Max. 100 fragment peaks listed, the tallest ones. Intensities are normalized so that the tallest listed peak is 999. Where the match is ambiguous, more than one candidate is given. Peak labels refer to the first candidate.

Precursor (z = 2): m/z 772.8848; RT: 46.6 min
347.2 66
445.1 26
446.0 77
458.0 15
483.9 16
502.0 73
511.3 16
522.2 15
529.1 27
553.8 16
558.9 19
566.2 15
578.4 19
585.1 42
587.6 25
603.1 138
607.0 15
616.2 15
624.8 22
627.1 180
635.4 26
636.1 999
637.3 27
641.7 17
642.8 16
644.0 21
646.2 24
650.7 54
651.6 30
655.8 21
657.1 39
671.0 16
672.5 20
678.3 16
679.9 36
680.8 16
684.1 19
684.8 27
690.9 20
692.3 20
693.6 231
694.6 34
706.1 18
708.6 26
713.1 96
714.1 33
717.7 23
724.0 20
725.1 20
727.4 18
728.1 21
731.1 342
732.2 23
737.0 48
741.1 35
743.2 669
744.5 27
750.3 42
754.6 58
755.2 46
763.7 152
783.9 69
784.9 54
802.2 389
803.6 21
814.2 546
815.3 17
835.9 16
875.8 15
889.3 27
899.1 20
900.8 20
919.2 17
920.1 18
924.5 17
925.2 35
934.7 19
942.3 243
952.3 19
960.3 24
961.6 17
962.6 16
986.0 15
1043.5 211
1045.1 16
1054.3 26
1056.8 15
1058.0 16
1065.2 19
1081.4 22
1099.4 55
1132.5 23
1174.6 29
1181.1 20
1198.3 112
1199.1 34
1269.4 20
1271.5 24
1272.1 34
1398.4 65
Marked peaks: [(446.0, "y4"), (646.2, "y6"), (743.2, "y7"), (814.2, "y8"), (942.3, "y9"), (1043.5, "y10"), (1271.5, "y12"), (636.1, "y12(2+)"), (693.6, "y13(2+)"), (502.0, "b5"), (603.1, "b6"), (731.1, "b7"), (802.2, "b8"), (899.1, "b9"), (1099.4, "b11"), (1198.3, "b12"), (1269.4, "b13"), (1398.4, "b14"), (627.1, "y12-18(2+)"), (585.1, "b6-18"), (713.1, "b7-18"), (1081.4, "b11-18"), (763.7, "parent-18(2+)"), (732.2, "b7 iso1"), (815.3, "y8 iso1"), (1199.1, "b12 iso1")]
Top candidate: ASDPMTQAPSIVAEK, 0.99
Formula: C65H109N17O24S
Precursor mass error: -0.1 ppm
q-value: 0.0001
Precursor neutral mass: 1543.755 Da
Stretches of unproven order: A1-S2, P4-M5, S10-I11

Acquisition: enzyme=trypsin. Run on Orbitrap Fusion Lumos, fragmented with CID. MS2 resolution: low (0.5 m/z tolerance).